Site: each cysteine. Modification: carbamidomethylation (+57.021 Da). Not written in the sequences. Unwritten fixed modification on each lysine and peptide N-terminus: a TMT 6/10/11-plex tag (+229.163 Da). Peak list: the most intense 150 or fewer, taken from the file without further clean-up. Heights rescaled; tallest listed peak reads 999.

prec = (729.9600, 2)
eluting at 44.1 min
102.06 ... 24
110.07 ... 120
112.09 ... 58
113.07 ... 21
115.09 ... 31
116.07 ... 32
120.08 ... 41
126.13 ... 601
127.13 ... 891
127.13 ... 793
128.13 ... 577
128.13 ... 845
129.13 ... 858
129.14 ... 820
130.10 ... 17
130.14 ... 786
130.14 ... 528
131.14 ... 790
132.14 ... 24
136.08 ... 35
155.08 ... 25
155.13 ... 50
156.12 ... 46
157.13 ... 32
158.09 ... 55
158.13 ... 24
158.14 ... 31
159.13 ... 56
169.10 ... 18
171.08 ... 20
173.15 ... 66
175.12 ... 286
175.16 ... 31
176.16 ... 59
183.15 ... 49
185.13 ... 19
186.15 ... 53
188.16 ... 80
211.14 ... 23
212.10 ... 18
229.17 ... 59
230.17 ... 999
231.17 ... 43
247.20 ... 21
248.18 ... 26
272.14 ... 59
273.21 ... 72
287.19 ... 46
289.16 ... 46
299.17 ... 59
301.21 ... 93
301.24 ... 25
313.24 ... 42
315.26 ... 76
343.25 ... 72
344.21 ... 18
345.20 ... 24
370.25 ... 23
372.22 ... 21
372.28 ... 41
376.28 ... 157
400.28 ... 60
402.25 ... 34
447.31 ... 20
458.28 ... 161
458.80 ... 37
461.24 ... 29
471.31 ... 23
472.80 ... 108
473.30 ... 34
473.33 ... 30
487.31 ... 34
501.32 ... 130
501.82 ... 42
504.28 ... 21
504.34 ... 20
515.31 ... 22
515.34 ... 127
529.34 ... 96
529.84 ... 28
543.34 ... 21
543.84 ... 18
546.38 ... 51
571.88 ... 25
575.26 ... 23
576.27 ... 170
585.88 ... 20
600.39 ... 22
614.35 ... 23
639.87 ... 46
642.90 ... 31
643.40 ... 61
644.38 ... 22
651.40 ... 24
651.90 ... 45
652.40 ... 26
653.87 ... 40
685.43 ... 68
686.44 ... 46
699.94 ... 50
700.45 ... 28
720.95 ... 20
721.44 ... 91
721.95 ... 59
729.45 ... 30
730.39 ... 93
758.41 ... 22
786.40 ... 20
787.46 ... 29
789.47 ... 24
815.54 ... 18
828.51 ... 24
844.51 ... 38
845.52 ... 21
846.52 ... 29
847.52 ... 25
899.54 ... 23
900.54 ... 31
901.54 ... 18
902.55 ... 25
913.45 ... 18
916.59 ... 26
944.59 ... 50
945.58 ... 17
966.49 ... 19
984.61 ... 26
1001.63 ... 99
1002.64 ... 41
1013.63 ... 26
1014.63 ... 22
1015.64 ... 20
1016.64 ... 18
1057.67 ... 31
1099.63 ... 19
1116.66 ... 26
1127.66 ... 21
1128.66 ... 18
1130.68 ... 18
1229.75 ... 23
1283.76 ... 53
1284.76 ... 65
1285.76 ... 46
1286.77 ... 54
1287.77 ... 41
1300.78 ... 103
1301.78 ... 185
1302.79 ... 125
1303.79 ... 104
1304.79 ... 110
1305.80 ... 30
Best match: IDKELINR (0.99)
Modified residues: only the fixed ones
Calculated monoisotopic mass: 1457.8972 Da
Share of listed intensity explained: 70%
Cleavages seen: 7 of 7
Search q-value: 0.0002
From protein: Tryptophan--tRNA ligase, cytoplasmic (Wars1, P32921)
Residues whose order the peaks leave open: none
Marked peaks: 175.12: y1, 289.16: y2, 402.25: y3, 644.38: y5, 1001.63: y6, 501.32: y6^2, 1116.66: y7, 343.25: b1, 458.28: b2, 815.54: b3, 944.59: b4, 472.80: b4^2, 1057.67: b5, 529.34: b5^2, 585.88: b6^2, 642.90: b7^2, 158.09: y1-NH3, 272.14: y2-NH3, 984.61: y6-NH3, 1099.63: y7-NH3, 315.26: a1, 916.59: a4, 720.95: precursor-H2O^2, 721.44: precursor-NH3^2, 600.39: internal KEL, 102.06: imm(E), 112.09: imm(R-NH3), 230.17: tag ion, 126.13: reporter, 127.13: reporter, 127.13: reporter, 128.13: reporter, 128.13: reporter, 129.13: reporter, 129.14: reporter, 130.14: reporter, 130.14: reporter, 131.14: reporter, 132.14: reporter iso1, 231.17: tag ion iso1, 473.30: b4^2 iso1, 501.82: y6^2 iso1, 529.84: b5^2 iso1, 721.95: precursor-NH3^2 iso1, 1002.64: y6 iso1

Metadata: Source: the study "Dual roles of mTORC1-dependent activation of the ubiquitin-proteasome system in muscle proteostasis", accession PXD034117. Species sampled: Mus musculus. The digesting enzyme was trypsin. Spectrometer: Q Exactive HF.